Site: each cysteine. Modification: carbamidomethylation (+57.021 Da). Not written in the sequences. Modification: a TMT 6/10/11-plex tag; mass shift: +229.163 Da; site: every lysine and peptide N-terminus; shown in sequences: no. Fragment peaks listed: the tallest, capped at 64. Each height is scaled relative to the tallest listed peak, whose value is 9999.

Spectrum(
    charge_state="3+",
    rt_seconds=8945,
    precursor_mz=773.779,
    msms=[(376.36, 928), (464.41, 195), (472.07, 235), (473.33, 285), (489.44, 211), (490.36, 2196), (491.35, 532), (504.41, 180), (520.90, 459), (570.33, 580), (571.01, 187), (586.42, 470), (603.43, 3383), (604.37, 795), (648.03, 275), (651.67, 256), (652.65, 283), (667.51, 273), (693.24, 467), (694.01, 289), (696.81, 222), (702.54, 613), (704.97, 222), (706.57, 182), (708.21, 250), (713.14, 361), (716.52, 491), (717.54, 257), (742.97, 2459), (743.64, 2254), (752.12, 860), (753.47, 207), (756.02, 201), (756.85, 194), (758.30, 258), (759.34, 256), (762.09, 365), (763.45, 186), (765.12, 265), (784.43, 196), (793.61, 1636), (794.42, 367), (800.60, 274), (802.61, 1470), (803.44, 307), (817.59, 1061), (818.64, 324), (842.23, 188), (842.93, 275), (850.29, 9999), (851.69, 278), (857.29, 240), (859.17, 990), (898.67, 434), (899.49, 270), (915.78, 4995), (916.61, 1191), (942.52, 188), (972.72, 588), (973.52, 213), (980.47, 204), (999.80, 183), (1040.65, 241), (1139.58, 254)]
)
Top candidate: N[+0.9840]GADPELLVYTVTLINK (confidence 0.90)
Elemental formula: C100[13C]8H177N21[15N]2O32
Share of listed intensity explained: 74%
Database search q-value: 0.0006
Source protein: FH1/FH2 domain-containing protein 1 (FHOD1, Q9Y613)
Order not shown by the fragments: N1-E6, Y10-T11
Fragment assignments:
376.36: y1
490.36: y2
603.43: y3
716.52: y4
817.59: y5
916.61: y6
753.47: y11^2
1040.65: b8
520.90: b8^2
1139.58: b9
702.54: b11^2
752.12: b12^2
802.61: b13^2
859.17: b14^2
915.78: b15^2
586.42: y3-17
898.67: y6-18
742.97: b12-18^2
793.61: b13-18^2
850.29: b14-18^2
491.35: y2 13C
604.37: y3 13C
717.54: y4 13C
818.64: y5 13C

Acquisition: The sample comes from Homo sapiens. enzyme=trypsin. Instrument and fragmentation method: Orbitrap Fusion Lumos, CID. Fragment tolerance: 0.5 m/z.